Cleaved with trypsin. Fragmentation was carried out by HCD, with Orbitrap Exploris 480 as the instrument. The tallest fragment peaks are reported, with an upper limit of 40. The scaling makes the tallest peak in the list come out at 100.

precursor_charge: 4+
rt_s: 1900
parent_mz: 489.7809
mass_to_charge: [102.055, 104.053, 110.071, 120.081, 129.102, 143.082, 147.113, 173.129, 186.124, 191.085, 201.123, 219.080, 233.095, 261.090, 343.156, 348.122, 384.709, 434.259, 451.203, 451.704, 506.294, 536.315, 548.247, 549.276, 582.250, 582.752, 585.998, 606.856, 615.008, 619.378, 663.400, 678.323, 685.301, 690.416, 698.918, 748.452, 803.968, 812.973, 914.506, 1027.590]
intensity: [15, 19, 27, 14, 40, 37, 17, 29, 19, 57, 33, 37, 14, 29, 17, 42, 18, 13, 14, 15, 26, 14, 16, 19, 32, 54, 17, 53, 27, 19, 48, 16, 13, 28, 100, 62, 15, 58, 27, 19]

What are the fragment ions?
147.113 [y1]; 506.294 [y5]; 619.378 [y6]; 690.416 [y7]; 914.506 [y9]; 1027.590 [y10]; 606.856 [y12²⁺]; 663.400 [y13²⁺]; 698.918 [y14²⁺]; 748.452 [y15²⁺]; 812.973 [y16²⁺]; 585.998 [y17³⁺]; 615.008 [y18³⁺]; 201.123 [b2]; 129.102 [y1-H2O]; 803.968 [y16-H2O²⁺]; 173.129 [a2]; 186.124 [int(GK)]; 191.085 [int(SM-CO)]; 219.080 [int(SM)]; 233.095 [int(ME-CO)]; 261.090 [int(ME)]; 348.122 [int(SME)]; 102.055 [immonium E]; 104.053 [immonium M]; 110.071 [immonium H]

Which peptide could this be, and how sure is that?
  ISMEVALGKISHAISSGKK, very strong, 99%

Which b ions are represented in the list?
b2.

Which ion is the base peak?
m/z 698.918, ion y14²⁺, the last 14 residues (ALGKISHAISSGKK), charge 2+.

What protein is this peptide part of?
Uncharacterized protein (Amuc_1910, B2UNK8), residues 261 to 279.

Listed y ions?
y1, y5, y6, y7, y9, y10, y12, y13, y14, y15, y16, y17 and y18.